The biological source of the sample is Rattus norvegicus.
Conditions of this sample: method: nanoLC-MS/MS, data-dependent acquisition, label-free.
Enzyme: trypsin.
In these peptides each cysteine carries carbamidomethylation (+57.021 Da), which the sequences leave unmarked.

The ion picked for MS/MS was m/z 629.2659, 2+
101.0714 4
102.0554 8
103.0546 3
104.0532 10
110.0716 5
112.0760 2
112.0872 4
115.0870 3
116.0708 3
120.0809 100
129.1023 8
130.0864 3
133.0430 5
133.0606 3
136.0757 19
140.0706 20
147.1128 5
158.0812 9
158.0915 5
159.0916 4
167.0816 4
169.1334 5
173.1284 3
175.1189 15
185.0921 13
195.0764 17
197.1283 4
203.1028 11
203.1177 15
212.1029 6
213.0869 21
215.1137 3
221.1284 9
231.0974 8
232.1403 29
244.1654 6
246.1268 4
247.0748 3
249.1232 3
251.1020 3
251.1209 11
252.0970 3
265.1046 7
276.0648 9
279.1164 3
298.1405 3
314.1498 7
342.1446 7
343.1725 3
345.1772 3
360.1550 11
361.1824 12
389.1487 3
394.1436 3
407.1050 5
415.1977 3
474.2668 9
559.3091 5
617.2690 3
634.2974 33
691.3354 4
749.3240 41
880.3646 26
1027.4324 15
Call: ETFMDCLEGR
Posterior probability: 99%
Modifications: only the fixed ones
Monoisotopic mass: 1256.5166 Da
Share of listed intensity explained: 66%
Backbone bonds with an ion: 8 of 9
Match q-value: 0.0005
Protein match: Prothrombin (F2, P18292)
Residues: 99-108
Taxon: Rattus norvegicus
Order not shown by the fragments: E1-T2
Peak labels:
* 175.1189 = y1+
* 232.1403 = y2+
* 361.1824 = y3+
* 474.2668 = y4+
* 634.2974 = y5+
* 749.3240 = y6+
* 880.3646 = y7+
* 1027.4324 = y8+
* 231.0974 = b2+
* 158.0915 = y1-NH3+
* 215.1137 = y2-NH3+
* 343.1725 = y3-H2O+
* 617.2690 = y5-NH3+
* 213.0869 = b2-H2O+
* 360.1550 = b3-H2O+
* 102.0554 = a1+
* 203.1028 = a2+
* 221.1284 = int. TF-CO
* 247.0748 = int. MD
* 249.1232 = int. TF
* 251.1209 = int. FM-CO
* 276.0648 = int. DC
* 279.1164 = int. FM
* 389.1487 = int. DCL
* 394.1436 = int. FMD
* 407.1050 = int. MDC
* 104.0532 = Imm-M
* 112.0872 = Imm-R-NH3
* 120.0809 = Imm-F
* 133.0430 = Imm-C(cam)